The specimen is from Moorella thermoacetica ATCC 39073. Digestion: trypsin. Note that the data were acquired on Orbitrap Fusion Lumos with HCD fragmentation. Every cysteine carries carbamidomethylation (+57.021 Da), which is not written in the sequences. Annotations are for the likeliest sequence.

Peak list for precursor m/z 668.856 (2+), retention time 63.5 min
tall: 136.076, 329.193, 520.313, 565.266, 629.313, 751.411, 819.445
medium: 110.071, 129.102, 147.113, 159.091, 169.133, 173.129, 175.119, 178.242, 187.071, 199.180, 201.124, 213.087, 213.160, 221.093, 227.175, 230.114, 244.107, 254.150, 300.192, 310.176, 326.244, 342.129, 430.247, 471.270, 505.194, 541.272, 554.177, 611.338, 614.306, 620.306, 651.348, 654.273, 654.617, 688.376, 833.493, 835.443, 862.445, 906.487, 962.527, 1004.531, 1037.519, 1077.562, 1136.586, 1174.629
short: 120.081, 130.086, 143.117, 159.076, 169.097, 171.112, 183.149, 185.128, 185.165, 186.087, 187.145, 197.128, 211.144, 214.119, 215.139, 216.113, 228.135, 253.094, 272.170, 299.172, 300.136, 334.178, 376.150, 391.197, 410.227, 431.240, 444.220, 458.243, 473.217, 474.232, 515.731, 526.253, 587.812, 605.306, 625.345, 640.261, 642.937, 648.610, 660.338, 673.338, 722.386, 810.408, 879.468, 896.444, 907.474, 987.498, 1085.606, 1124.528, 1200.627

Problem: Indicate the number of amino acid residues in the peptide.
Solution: Residues: 12.

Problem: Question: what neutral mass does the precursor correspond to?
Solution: 1335.697 Da. Working: subtract the proton mass 1.00728 from the m/z, then multiply by 2.

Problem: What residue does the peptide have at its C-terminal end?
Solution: Arginine (R)

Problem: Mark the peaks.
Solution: y1 +R 175.119, y2 +P 272.170, y3 +G 329.193, y4 +N[+0.9840] 444.220, y5 +P 541.272, y7 +PI 751.411, y8 +Q 879.468, b2 +LT 215.139, b4 +GW 458.243, y8-NH3 862.445, b2-H2O 197.128, b3-H2O 254.150, a2 187.145, a4 430.247, precursor-NH3^2 660.338, immonium W 159.091

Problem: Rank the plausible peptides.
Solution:
1. LTGWQPIPN[+0.9840]GPR [99%]

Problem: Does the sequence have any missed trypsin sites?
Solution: No site was missed.

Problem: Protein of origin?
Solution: CNNM transmembrane domain-containing protein (Moth_1512, Q2RIB8), residues 179 to 190; the same sequence is also encoded elsewhere (other genes: 1).

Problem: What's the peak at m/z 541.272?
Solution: The peak at m/z 541.272 comes from y5, that is, the last 5 residues (PNGPR), charge 1+.